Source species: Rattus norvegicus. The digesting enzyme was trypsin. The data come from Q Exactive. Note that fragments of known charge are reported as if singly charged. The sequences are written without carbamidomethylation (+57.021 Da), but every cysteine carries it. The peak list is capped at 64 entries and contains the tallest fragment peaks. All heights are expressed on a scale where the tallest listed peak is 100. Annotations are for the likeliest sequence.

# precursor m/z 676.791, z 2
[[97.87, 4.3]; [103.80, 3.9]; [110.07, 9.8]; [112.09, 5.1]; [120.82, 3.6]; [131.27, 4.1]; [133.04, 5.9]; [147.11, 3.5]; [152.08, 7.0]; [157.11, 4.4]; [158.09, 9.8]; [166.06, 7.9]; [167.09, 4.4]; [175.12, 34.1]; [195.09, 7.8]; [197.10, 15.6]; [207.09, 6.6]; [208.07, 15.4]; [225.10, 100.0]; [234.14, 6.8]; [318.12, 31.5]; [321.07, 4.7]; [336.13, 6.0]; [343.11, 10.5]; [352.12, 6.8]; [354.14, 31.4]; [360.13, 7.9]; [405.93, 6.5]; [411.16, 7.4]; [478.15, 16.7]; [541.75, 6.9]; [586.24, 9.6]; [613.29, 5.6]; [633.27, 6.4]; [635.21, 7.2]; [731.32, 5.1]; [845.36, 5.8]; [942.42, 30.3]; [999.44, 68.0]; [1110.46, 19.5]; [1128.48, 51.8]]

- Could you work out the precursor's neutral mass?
  Take the m/z, subtract 1.00728, multiply what remains by 2, and you get 1351.567 Da.

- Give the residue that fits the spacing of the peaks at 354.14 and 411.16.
  Spacing 57.02 -> glycine (G), residue mass 57.02.

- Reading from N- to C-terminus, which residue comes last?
  The residue is arginine (R).

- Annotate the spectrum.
  y(1) 175.12; y(7) 731.32; y(9) 845.36; y(10) 942.42; y(11) 999.44; y(12) 1128.48; y(13)^2+ 633.27; b(2) 225.10; b(3) 354.14; b(4) 411.16; y(1)-H2O 157.11; y(1)-NH3 158.09; y(12)-H2O 1110.46; b(2)-H2O 207.09; b(3)-H2O 336.13; a(2) 197.10; internal GH-CO 167.09; internal GH 195.09; H immonium 110.07; R-NH3 immonium 112.09

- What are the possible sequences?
  1. SHEGPGGSMGSGHR 99%

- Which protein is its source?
  Serine/threonine-protein phosphatase 1 regulatory subunit 10 (Ppp1r10, O55000), residues 767 to 780.

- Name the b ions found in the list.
  b2, b3 and b4.